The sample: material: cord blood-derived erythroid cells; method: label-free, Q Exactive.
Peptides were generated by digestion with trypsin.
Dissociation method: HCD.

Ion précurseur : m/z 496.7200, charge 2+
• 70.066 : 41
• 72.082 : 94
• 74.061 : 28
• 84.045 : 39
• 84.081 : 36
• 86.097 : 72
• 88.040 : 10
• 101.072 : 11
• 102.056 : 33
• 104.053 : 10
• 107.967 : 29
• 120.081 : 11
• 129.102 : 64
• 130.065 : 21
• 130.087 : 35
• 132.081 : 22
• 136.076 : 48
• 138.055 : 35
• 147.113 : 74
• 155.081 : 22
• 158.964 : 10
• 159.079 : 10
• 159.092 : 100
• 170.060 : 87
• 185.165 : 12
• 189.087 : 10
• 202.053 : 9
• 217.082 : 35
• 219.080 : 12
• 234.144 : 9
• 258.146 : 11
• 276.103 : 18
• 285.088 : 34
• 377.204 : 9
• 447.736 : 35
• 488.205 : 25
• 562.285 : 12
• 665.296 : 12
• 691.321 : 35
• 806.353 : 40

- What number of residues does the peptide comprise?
  A total of 8 residues.

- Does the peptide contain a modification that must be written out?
  No reportable modification.

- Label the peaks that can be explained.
  imm. T (74.061), imm. E-18 (84.045), imm. K-17 (84.081), imm. D (88.040), imm. E (102.056), y1-18 (129.102), y1-17 (130.087), y1 (147.113), imm. W (159.092), y2-18 (258.146), y3 (377.204), precursor-17^2 (488.205), y5 (562.285), y6 (691.321), y7 (806.353)

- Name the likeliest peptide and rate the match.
  1) WDEANTEK - firm

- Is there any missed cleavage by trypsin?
  Missed cleavages: none.

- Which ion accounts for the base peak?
  Peak at m/z 159.092, assigned imm. W: the immonium ion of tryptophan.

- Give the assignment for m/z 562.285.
  Ion: y5. m/z: 562.285. Corresponds to the last 5 residues (ANTEK), charge 1+.

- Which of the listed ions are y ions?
  y1, y3, y5, y6 and y7.